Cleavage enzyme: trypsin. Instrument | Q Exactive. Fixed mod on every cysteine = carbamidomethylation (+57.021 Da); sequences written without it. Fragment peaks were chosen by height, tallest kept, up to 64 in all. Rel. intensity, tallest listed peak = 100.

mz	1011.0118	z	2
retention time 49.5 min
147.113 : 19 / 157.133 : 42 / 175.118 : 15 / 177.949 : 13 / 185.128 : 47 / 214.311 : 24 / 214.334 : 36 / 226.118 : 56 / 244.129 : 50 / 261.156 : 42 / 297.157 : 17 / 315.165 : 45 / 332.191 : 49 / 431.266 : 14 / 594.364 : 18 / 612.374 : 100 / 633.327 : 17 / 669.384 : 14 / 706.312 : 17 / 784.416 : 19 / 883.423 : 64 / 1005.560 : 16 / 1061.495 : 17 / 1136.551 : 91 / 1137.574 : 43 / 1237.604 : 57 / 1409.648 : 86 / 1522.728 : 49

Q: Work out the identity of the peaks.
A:
  147.113 y1
  157.133 a2
  185.128 b2
  244.129 y2-NH3
  261.156 y2
  315.165 y3-NH3
  332.191 y3
  431.266 y4
  594.364 b6-H2O
  612.374 b6
  633.327 y6
  669.384 b7
  784.416 b8
  883.423 y8
  1136.551 y11
  1237.604 y12
  1409.648 y14
  1522.728 y15

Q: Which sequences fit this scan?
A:
  AIADKLGDTPGVSYSDVANK (0.99)

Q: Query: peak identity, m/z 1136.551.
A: What appears at m/z 1136.551 is y11, namely the last 11 residues (PGVSYSDVANK), charge 1+.

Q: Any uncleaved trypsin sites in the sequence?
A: 1 found, after K5.